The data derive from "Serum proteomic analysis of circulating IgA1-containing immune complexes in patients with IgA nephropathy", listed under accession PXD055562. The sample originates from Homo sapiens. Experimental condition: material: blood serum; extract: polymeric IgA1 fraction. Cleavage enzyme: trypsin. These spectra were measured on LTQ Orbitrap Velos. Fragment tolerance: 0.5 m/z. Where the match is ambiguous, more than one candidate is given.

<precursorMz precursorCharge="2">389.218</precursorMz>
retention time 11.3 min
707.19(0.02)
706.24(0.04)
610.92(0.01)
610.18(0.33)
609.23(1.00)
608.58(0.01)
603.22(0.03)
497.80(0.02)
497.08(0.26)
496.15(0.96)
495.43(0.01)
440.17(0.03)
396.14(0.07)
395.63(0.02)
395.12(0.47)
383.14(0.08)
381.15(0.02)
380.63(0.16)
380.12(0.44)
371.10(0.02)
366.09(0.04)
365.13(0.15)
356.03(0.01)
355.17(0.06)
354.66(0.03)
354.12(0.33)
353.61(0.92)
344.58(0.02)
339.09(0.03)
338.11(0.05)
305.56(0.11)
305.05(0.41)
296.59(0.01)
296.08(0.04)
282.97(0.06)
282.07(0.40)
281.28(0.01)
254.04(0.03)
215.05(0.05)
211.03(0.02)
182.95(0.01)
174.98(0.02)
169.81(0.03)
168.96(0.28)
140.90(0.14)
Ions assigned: 174.98 y(1) +R, 609.23 y(5), 305.05 y(5)^2, 706.24 y(6) +P, 353.61 y(6)^2, 168.96 b(2) +AP, 603.22 b(6), 140.90 a(2), 380.12 p-H2O^2, 610.18 y(5) iso1, 707.19 y(6) iso1
Sequences that fit:
#1 APAVYTR (0.75)
Precursor neutral mass: 776.421 Da